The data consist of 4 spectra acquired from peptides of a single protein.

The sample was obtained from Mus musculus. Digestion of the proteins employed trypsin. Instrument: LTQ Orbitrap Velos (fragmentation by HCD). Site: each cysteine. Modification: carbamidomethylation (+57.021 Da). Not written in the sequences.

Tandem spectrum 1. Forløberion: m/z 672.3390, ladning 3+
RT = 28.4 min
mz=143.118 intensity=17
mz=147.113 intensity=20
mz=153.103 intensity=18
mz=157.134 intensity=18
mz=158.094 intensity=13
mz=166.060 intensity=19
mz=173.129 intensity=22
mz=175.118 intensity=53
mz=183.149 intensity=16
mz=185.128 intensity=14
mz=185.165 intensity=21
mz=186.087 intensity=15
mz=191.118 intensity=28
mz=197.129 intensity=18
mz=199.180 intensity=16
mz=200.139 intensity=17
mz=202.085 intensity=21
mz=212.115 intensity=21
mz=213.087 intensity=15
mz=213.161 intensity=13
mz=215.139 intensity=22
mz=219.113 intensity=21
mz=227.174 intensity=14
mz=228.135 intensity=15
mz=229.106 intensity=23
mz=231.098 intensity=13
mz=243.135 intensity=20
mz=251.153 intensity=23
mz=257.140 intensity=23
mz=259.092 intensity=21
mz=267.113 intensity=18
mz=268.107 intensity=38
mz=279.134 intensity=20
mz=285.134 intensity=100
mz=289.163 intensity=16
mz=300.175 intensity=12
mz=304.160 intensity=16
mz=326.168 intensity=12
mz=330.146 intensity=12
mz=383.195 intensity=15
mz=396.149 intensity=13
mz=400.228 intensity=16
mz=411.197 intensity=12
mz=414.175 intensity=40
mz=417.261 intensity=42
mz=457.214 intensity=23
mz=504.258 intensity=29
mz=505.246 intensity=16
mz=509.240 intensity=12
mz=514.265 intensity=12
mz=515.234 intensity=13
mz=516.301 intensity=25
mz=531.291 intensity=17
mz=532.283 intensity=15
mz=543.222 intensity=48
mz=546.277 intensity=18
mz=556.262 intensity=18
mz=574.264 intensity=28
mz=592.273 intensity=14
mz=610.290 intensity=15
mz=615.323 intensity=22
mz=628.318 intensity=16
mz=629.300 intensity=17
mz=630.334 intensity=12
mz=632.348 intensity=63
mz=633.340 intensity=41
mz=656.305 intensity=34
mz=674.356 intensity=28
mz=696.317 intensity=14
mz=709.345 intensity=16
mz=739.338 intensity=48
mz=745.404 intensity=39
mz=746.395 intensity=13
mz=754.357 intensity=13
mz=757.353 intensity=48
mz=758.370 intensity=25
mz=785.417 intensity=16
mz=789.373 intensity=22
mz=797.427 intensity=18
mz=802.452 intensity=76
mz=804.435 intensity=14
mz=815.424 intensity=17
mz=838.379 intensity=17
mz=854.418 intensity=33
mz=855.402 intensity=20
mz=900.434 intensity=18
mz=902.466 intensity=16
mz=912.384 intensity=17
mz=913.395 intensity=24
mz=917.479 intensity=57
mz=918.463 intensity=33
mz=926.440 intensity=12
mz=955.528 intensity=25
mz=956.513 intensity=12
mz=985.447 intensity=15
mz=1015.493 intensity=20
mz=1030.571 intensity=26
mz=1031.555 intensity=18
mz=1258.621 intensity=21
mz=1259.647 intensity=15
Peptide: FHEEITPMLDGITNNRK
Assignment confidence: secure, 99%
Also possible: -
Peak labels: 147.113 is y1, 417.261 is y3, 531.291 is y4, 632.348 is y5, 802.452 is y7, 917.479 is y8, 1030.571 is y9, 285.134 is b2, 414.175 is b3, 543.222 is b4, 656.305 is b5, 757.353 is b6, 854.418 is b7, 985.447 is b8, 400.228 is y3-NH3, 514.265 is y4-NH3, 615.323 is y5-NH3, 785.417 is y7-NH3, 739.338 is b6-H2O, 926.440 is b16-NH3 2+, 257.140 is a2, 330.146 is internal TPM, 457.214 is internal PMLD, 509.240 is internal HEEI

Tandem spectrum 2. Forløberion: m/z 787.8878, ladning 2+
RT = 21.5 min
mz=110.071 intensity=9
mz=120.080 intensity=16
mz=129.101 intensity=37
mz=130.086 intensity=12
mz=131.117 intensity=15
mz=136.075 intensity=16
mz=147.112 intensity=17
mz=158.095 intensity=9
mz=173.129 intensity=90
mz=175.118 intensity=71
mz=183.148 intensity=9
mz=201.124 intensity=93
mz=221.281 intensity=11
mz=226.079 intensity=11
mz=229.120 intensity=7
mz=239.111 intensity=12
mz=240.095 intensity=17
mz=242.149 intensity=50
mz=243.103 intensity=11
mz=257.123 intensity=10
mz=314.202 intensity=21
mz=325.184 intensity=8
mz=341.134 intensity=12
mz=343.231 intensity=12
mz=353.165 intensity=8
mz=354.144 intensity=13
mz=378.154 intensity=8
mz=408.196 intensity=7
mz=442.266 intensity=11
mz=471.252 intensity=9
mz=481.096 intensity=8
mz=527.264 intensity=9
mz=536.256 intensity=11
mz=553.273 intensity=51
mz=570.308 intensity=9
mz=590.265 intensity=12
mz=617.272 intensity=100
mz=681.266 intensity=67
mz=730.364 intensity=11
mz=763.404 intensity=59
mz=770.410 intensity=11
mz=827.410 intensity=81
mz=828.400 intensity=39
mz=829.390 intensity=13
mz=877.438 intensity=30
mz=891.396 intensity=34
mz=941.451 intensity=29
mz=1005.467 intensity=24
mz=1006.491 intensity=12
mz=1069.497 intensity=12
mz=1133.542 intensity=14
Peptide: TVLQQNPIPM(+15.99)M(+15.99)DR
Assignment confidence: secure, 99%
Also possible: -
Peak labels: 175.118 is y1, 681.266 is y5, 891.396 is y7, 1005.467 is y8, 201.124 is b2, 314.202 is b3, 442.266 is b4, 158.095 is y1-NH3, 617.272 is y5-CH4SO, 827.410 is y7-CH4SO, 941.451 is y8-CH4SO, 763.404 is b7-H2O, 173.129 is a2, 325.184 is internal NPI

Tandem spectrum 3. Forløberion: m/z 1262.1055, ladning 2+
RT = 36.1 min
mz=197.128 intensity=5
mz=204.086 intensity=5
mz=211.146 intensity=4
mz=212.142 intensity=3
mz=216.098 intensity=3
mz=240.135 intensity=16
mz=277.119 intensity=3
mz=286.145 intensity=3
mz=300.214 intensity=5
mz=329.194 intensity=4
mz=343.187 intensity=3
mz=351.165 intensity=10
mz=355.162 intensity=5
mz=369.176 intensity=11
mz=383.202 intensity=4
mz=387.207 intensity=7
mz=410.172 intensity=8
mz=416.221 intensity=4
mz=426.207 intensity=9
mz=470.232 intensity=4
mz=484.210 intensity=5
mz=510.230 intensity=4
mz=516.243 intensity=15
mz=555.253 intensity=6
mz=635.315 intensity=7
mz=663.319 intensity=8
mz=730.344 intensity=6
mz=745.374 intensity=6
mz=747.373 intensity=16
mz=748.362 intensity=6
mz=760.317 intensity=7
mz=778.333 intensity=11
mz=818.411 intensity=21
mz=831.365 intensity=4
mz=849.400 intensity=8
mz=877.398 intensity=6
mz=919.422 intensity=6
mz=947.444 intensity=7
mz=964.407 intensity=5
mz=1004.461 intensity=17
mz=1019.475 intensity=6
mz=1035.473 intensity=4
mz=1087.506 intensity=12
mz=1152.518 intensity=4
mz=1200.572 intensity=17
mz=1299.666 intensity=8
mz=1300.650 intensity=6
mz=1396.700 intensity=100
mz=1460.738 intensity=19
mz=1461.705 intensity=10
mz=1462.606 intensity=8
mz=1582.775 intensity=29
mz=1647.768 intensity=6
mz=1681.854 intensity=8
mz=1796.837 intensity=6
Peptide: (-17.03)-QKEFFDVWPVLM(+15.99)GEAPAYSGPR
Assignment confidence: secure, 99%
Also possible: -
Peak labels: 329.194 is y3, 416.221 is y4, 747.373 is y7, 818.411 is y8, 947.444 is y9, 1004.461 is y10, 1460.738 is y14, 240.135 is b2, 369.176 is b3, 516.243 is b4, 663.319 is b5, 778.333 is b6, 877.398 is b7, 730.344 is y7-NH3, 1087.506 is y11-CH4SO, 1299.666 is y13-CH4SO, 1681.854 is y16-CH4SO, 351.165 is b3-H2O, 760.317 is b6-H2O, 212.142 is a2, 635.315 is a5, 355.162 is internal GEAP, 410.172 is internal FFD

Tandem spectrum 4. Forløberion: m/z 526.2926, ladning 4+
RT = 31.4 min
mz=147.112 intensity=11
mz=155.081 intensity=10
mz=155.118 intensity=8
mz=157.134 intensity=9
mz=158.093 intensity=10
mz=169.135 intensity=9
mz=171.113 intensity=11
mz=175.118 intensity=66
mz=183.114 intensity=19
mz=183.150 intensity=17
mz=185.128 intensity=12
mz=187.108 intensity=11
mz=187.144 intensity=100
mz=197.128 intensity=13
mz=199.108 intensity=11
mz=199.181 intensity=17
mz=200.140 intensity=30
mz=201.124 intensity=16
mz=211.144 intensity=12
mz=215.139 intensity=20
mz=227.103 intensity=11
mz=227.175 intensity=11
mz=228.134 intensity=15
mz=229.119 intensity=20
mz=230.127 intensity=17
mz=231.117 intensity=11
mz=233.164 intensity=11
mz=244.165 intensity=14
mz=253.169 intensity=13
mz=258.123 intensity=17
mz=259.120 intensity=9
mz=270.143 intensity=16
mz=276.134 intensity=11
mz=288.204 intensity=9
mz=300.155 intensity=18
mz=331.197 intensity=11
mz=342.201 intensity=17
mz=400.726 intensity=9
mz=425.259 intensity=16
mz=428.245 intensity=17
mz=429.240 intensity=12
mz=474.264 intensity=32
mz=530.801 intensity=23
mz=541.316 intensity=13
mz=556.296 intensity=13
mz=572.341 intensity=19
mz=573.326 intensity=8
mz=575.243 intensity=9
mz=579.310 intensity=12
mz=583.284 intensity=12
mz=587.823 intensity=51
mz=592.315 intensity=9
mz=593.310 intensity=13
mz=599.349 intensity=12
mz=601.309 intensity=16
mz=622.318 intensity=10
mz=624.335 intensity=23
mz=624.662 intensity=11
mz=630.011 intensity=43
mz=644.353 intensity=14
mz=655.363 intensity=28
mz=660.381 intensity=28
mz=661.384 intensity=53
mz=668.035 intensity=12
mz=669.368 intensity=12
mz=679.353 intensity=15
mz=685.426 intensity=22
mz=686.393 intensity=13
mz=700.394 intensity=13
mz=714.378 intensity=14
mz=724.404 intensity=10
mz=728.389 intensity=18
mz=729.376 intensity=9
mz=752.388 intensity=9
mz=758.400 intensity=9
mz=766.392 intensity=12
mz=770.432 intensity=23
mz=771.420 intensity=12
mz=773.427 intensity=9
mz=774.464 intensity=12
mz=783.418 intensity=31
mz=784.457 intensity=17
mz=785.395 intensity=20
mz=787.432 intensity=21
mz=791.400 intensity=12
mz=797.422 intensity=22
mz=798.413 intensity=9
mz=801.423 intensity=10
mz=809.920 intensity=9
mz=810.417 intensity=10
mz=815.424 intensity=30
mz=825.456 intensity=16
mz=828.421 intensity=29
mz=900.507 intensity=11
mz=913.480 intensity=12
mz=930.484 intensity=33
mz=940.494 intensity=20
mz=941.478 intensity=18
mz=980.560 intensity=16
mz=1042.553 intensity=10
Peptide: TLLRDESLNIFQNLNRR
Assignment confidence: secure, 99%
Also possible: -
Peak labels: 175.118 is y1, 400.726 is y6 2+, 474.264 is y7 2+, 530.801 is y8 2+, 587.823 is y9 2+, 809.920 is y13 2+, 592.315 is y14 3+, 630.011 is y15 3+, 215.139 is b2, 599.349 is b5, 728.389 is b6, 815.424 is b7, 1042.553 is b9, 158.093 is y1-NH3, 541.316 is y4-NH3, 655.363 is y5-NH3, 783.418 is y6-NH3, 930.484 is y7-NH3, 579.310 is y9-NH3 2+, 197.128 is b2-H2O, 797.422 is b7-H2O, 187.144 is a2, 700.394 is a6, 787.432 is a7, 810.417 is y13 2+ M+1

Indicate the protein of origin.
Rod cGMP-specific 3',5'-cyclic phosphodiesterase subunit alpha (Pde6a, P27664).

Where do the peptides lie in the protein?
QKEFFDVWPVLMGEAPAYSGPR (285-306), TLLRDESLNIFQNLNRR (637-653), TVLQQNPIPMMDR (751-763), FHEEITPMLDGITNNRK (791-807).

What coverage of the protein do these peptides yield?
69 of its 859 residues (8%).